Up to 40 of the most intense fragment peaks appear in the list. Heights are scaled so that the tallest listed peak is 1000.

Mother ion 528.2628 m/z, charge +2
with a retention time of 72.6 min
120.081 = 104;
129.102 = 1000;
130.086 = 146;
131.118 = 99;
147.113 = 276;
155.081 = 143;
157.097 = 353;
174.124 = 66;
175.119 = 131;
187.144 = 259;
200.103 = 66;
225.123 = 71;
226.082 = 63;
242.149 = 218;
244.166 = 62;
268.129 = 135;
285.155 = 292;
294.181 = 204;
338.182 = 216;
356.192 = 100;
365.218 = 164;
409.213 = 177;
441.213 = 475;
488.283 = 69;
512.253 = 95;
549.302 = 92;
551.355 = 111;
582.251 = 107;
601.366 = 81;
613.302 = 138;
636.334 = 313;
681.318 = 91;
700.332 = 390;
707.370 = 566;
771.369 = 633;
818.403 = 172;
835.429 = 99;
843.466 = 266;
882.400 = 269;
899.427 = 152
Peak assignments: 147.11 -> y1 | 294.18 -> y2 | 365.22 -> y3 | 512.25 -> y4 | 613.30 -> y5 | 700.33 -> y6 | 771.37 -> y7 | 899.43 -> y8 | 157.10 -> b1 | 285.16 -> b2 | 356.19 -> b3 | 130.09 -> y1-NH3 | 549.30 -> y5-CH4SO | 636.33 -> y6-CH4SO | 707.37 -> y7-CH4SO | 835.43 -> y8-CH4SO | 882.40 -> y8-NH3 | 441.21 -> y8-H2O++ | 268.13 -> b2-NH3 | 338.18 -> b3-H2O | 129.10 -> a1 | 200.10 -> QA internal | 120.08 -> imm. F
Top hit: [Carbamyl]-IQASTM[Oxidation]AFK
Confidence in the match: fairly confident, 90%
Alternatives: nothing close
Monoisotopic mass: 1054.5117 Da
Backbone bonds with an ion: 8 of 8
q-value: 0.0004
Residues whose order the peaks leave open: none

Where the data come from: Organism: Homo sapiens. Sample details: strain: LX-2; material: hepatic stellate cells (live-cell labeling); comparison: 10 µM DP-PT probe versus no-probe control. Proteins were digested with trypsin. Acquisition: HCD on Q Exactive.